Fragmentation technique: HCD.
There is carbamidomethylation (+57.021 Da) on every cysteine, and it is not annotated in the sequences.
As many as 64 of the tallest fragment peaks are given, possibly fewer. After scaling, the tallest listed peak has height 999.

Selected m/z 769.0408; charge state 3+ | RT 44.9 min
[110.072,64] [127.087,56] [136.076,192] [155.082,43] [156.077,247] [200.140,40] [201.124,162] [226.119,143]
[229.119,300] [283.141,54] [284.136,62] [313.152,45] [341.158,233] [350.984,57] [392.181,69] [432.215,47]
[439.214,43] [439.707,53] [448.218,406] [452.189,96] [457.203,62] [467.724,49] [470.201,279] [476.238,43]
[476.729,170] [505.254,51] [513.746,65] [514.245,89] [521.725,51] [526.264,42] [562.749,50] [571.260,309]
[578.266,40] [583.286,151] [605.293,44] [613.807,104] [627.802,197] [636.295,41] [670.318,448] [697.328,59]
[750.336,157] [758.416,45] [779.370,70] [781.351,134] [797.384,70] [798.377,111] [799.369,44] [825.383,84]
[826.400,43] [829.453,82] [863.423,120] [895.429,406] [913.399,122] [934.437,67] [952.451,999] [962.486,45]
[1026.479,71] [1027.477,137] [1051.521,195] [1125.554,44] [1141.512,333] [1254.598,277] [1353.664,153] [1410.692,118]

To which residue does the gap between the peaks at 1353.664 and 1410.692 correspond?
With a residue mass of 57.021, glycine (G) matches the gap of 57.028.

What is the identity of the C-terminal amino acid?
It is histidine (H).

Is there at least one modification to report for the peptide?
No, none to report.

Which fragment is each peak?
110.072 [immonium H] | 127.087 [internal GP-CO] | 136.076 [immonium Y] | 155.082 [internal GP] | 156.077 [y1] | 201.124 [a2] | 226.119 [internal PQ] | 229.119 [b2] | 283.141 [y6-H2O 2+] | 284.136 [y3] | 313.152 [internal PQS] | 341.158 [y4] | 392.181 [b3] | 439.214 [y9-H2O 2+] | 448.218 [y9 2+] | 452.189 [y5-H2O] | 467.724 [y10-H2O 2+] | 470.201 [y5] | 476.729 [y10 2+] | 505.254 [internal PAHQA] | 526.264 [y11 2+] | 562.749 [b10-NH3 2+] | 571.260 [b10 2+] | 583.286 [y6] | 627.802 [b11 2+] | 636.295 [internal PAHQAM] | 670.318 [y7] | 697.328 [b6] | 781.351 [y8-NH3] | 798.377 [y8] | 895.429 [y9] | 934.437 [y10-H2O] | 952.451 [y10] | 1027.477 [b9] | 1051.521 [y11] | 1141.512 [b10] | 1254.598 [b11] | 1353.664 [b12] | 1410.692 [b13]

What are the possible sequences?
{"VEYPAHQAMNLVGPQSIEGGAH": "99%"}

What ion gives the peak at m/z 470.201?
m/z 470.201 is assigned as y5, that is, the last 5 residues (EGGAH), charge 1+.